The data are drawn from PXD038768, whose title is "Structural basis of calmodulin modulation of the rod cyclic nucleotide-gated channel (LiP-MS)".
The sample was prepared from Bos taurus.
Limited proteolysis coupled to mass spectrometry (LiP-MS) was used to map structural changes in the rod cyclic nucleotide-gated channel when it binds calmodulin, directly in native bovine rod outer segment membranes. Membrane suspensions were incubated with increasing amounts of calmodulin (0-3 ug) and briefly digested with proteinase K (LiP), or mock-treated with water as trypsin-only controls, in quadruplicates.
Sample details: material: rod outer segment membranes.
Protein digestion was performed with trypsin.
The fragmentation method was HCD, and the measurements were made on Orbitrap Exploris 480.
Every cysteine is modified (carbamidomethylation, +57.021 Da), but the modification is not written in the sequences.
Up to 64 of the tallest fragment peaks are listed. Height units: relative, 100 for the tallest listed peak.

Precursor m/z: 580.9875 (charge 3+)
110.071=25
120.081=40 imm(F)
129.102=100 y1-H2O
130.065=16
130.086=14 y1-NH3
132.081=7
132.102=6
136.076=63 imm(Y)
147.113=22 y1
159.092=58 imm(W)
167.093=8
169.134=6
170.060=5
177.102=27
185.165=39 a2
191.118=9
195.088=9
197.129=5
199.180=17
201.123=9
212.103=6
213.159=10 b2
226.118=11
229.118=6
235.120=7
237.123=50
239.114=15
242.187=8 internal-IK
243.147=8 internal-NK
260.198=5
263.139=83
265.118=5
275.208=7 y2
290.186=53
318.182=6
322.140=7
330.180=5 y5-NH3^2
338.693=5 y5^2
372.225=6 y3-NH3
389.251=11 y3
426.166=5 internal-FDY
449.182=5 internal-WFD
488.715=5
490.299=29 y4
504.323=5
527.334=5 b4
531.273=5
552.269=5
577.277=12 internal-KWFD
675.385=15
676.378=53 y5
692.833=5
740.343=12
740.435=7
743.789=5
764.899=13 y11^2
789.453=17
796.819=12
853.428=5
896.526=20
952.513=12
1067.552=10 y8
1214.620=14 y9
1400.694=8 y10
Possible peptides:
1) VIKWFDYLWTNKK (99%)
Formula: C87H125N19O19
Mass error: +0.4 ppm
Organism: Bos taurus
Precursor neutral mass: 1739.941 Da
Order taken from the database: V1-I2, D6-L8